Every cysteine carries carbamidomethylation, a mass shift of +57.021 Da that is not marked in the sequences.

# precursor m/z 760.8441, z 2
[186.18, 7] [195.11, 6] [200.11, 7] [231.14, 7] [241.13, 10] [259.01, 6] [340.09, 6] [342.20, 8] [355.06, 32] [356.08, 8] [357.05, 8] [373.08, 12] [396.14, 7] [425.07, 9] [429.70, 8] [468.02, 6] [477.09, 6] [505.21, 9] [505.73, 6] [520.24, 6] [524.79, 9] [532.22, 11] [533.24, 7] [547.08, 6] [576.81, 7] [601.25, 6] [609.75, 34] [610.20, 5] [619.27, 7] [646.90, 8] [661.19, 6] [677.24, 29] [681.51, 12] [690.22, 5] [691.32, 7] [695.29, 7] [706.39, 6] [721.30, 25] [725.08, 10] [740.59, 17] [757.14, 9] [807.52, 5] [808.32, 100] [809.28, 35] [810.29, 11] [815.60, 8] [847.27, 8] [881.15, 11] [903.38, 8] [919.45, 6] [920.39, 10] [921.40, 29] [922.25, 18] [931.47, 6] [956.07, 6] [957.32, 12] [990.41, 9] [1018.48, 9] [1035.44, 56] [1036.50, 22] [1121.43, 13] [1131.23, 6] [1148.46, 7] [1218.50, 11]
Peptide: EENLNISSEENSR (confidence 0.99)
Modifications: none; Calculated mass: 1519.6750 Da; Mass error: -0.9 ppm; Share of listed intensity explained: 48%; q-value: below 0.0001; Source protein: Isocitrate dehydrogenase [NADP] (Tery_0071, Q11A94); Taxon: Trichodesmium erythraeum; Observed mass: 1519.674 Da; Order not shown by the fragments: S8-E9, E10-R13
Peaks accounted for:
m/z 231.14: a2
m/z 241.13: b2-H2O
m/z 259.01: b2
m/z 355.06: b3-H2O
m/z 373.08: b3
m/z 505.21: y4
m/z 695.29: b6-H2O
m/z 721.30: y6
m/z 808.32: y7
m/z 809.28: y7+i
m/z 903.38: y8-H2O
m/z 921.40: y8
m/z 922.25: y8+i
m/z 1018.48: y9-NH3
m/z 1035.44: y9
m/z 1036.50: y9+i
m/z 1148.46: y10

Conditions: The material is from Trichodesmium erythraeum IMS101. Sample details: strain: IMS101. Cleaved with trypsin. MS instrument: Orbitrap Fusion. Fragment tolerance: 0.5 m/z.